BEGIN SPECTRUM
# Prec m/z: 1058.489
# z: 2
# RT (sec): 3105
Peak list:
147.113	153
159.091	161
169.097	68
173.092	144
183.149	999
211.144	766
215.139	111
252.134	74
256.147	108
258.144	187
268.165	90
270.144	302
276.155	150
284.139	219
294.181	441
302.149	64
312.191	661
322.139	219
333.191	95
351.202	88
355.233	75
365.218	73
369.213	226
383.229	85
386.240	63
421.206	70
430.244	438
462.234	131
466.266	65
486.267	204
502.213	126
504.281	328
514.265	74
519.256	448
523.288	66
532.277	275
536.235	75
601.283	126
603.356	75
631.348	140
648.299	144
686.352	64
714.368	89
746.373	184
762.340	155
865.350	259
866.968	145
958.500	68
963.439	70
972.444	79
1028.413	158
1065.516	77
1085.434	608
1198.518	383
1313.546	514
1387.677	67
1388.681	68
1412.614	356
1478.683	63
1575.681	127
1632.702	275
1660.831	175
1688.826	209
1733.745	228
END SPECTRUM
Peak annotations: 147.113 (y1+) | 276.155 (y2+) | 462.234 (y3+) | 519.256 (y4+) | 648.299 (y5+) | 762.340 (y6+) | 865.350 (y7+) | 1028.413 (y8+) | 1085.434 (y9+) | 1198.518 (y10+) | 1313.546 (y11+) | 1412.614 (y12+) | 1575.681 (y13+) | 1632.702 (y14+) | 1733.745 (y15+) | 972.444 (y17++) | 173.092 (b2+) | 270.144 (b3+) | 383.229 (b4+) | 258.144 (y2-H2O+) | 963.439 (y17-H2O++) | 252.134 (b3-H2O+) | 365.218 (b4-H2O+) | 466.266 (b5-H2O+) | 523.288 (b6-H2O+) | 686.352 (b7-H2O+) | 355.233 (a4+) | 169.097 (int AP) | 183.149 (int PL-CO) | 211.144 (int PL) | 215.139 (int LT) | 294.181 (int PLT-H2O) | 312.191 (int PLT) | 322.139 (int TGY) | 369.213 (int PLTG) | 421.206 (int TGYV) | 532.277 (int PLTGY) | 631.348 (int PLTGYV) | 159.091 (immonium W)
Candidate peptides: {"TAPLTGYVDLGYCNEGWEK": "confident"}
Modifications: none
Intensity explained: 74%
Bond coverage: 17 of 18
Stretches of unproven order: T1-A2

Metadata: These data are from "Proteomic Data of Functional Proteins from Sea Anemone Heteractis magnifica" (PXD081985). Sample details: organism: Heteractis magnifica; material: tentacle tissue. The peptides come from proteins digested with trypsin. Tandem mass spectra were obtained on Q Exactive by means of HCD fragmentation.